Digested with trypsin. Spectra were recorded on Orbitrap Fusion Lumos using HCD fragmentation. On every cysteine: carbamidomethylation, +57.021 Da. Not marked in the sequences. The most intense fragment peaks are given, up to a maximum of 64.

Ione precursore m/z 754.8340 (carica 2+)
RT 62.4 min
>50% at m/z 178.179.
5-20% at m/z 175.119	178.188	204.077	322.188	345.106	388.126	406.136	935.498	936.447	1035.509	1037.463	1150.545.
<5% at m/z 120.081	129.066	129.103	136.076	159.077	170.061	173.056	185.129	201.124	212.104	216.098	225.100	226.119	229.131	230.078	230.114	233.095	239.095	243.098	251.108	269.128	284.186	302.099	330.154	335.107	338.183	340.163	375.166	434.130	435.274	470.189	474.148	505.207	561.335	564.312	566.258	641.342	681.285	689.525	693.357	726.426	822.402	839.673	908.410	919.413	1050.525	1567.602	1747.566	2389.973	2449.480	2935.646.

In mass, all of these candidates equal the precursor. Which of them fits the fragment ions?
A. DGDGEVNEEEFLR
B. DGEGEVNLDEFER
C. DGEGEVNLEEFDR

The answer is A. b and y ions matched to peaks: 10 for A, 4 for B and 5 for C.

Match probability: 98%
Ion assignments: 120.081 = imm(F), 173.056 = b2, 175.119 = y1, 345.106 = b4, 435.274 = y3, 474.148 = b5, 564.312 = y4, 693.357 = y5, 822.402 = y6, 919.413 = y7-NH3, 936.447 = y7, 1035.509 = y8